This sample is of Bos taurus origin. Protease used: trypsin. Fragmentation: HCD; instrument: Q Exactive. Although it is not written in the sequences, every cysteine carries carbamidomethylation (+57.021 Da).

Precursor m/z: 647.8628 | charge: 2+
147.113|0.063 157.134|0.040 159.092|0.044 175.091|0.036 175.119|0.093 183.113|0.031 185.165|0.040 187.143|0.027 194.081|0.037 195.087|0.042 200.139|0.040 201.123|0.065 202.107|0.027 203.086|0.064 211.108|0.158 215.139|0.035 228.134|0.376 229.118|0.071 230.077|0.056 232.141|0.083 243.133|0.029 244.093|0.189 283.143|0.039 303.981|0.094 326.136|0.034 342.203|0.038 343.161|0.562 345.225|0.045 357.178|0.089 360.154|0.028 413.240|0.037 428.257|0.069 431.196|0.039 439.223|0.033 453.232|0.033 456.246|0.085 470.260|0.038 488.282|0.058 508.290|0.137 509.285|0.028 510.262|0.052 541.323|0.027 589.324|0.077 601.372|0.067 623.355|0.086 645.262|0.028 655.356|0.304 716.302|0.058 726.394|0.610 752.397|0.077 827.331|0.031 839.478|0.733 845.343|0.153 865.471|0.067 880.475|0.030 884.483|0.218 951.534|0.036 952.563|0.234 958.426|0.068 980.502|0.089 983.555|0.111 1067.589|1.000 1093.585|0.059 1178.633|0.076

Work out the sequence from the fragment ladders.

The precursor appears at m/z 647.8628 with charge 2+; its neutral mass is 1293.711 Da.

y ions: C-terminus first, starting mass water plus a proton (19.018):
y1 175.119: +156.101 = R
y2 232.141: +57.022 = G
y3 345.225: +113.084 = L/I
y4 508.290: +163.065 = Y
y5 655.356: +147.066 = F
y6 726.394: +71.038 = A
y7 839.478: +113.084 = L/I
y8 952.563: +113.085 = L/I
y9 1067.589: +115.026 = D
Gap between the last y ion and the whole peptide (MH+): 227.13 = a gap that could be A + R, or L/I + N, or Q + V

b ions read from the N-terminal end; the starting point is a proton (1.007):
b2 228.134: +227.127 = a gap that could be A + R, or L/I + N, or Q + V
b3 343.161: +115.027 = D
b4 456.246: +113.085 = L/I

These steps get as far as (227.127 Da)DLLAFYLGR, leaving the gaps open. L is written for L/I.

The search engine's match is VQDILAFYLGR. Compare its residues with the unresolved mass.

227.127 = VQ (calculated 227.127)
Total: 1293.708 Da calculated, 1293.711 Da from the precursor.

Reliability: 99%
Explained peaks:
175.119 y1
232.141 y2
345.225 y3
508.290 y4
655.356 y5
726.394 y6
839.478 y7
952.563 y8
1067.589 y9
228.134 b2
343.161 b3
456.246 b4
589.324 y10-H2O^2+
211.108 b2-NH3
326.136 b3-NH3
439.223 b4-NH3
200.139 a2
201.123 DI-CO internal
229.118 DI internal
244.093 QD internal
342.203 DIL internal
357.178 QDI internal
413.240 DILA internal
470.260 QDIL internal
Probable co-eluting peptide: MALDIEIATYR (2+), giving b2 203.086, b4 431.196, y5 623.355, y6 752.397, y8 980.502, y9 1093.585